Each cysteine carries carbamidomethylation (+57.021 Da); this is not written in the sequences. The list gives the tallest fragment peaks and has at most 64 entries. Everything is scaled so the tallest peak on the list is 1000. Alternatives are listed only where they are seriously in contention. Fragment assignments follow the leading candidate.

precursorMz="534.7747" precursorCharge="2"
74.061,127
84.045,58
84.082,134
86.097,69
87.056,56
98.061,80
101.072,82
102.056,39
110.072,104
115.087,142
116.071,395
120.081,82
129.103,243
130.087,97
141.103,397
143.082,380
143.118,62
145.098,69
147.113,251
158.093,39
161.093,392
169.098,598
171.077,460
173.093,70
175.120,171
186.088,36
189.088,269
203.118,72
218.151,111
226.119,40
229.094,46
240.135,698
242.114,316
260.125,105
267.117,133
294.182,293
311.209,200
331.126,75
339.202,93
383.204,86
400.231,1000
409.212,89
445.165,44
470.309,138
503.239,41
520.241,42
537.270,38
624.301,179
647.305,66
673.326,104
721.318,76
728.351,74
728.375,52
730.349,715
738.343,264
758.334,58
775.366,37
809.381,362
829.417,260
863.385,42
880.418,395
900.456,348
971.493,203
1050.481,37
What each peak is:
- y1 +R, 175.120
- y3 +PQ, 400.231
- y6 +GTD, 673.326
- y7 +G, 730.349
- y8 +V, 829.417
- y9 +A, 900.456
- y10 +A, 971.493
- b2 +PA, 169.098
- b3 +A, 240.135
- b4 +V, 339.202
- y1-NH3, 158.093
- y3-NH3, 383.204
- a2, 141.103
- a4, 311.209
- internal-GGTD, 331.126
- imm(T), 74.061
- imm(Q-NH3), 84.045
- imm(Q), 101.072
Top hit: PAAVGGTDPQR
Certainty: 99%
Intensity explained: 44%
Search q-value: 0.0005
Species: Streptomyces rimosus
Precursor neutral mass: 1067.535 Da

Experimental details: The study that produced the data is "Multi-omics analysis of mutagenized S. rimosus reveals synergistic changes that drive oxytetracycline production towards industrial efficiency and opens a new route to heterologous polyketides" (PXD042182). The sample is from Streptomyces rimosus subsp. rimosus. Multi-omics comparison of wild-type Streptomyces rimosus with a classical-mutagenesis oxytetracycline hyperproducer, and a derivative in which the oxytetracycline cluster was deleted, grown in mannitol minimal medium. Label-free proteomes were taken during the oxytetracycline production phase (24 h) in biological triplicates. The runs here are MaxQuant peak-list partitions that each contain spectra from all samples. The peptides result from digestion with trypsin. Mass spectrometer: Q Exactive HF. Fragment m/z values are singly charged equivalents where a charge could be assigned, and as recorded otherwise.